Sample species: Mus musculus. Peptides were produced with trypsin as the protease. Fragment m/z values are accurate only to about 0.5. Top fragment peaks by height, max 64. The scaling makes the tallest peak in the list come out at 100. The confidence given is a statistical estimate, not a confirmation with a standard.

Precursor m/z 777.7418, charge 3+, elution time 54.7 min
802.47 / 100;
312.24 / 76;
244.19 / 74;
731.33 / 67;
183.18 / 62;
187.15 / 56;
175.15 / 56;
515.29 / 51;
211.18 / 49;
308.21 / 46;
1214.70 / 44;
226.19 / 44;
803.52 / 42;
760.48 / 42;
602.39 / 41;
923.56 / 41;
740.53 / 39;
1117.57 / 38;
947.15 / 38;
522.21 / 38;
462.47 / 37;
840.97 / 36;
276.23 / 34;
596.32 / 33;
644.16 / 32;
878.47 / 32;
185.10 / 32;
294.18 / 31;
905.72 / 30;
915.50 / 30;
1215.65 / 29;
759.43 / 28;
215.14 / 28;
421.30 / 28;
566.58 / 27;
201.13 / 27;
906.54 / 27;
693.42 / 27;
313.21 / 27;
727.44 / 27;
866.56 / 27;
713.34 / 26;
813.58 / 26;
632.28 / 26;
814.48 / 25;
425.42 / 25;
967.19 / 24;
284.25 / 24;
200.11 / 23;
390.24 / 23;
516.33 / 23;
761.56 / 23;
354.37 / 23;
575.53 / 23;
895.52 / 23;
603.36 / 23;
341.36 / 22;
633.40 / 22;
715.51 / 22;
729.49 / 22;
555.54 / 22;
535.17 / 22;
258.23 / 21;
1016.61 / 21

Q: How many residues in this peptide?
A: Residues: 23.

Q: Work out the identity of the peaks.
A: 183.18 (a2); 211.18 (b2); 226.19 (y2-H2O); 244.19 (y2); 258.23 (y5++); 308.21 (b3); 421.30 (b4); 515.29 (y5); 516.33 (y5 13C); 522.21 (b5); 602.39 (y6); 713.34 (y7-H2O); 731.33 (y7); 802.47 (y8); 813.58 (y16++); 905.72 (y18++); 915.50 (y9); 1016.61 (y10); 1117.57 (y11); 1214.70 (y12 or b12)

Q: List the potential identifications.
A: (pyro)-QVPLTPSPKDAPTTLAESPSSPK
Confidence in the match: high, 99%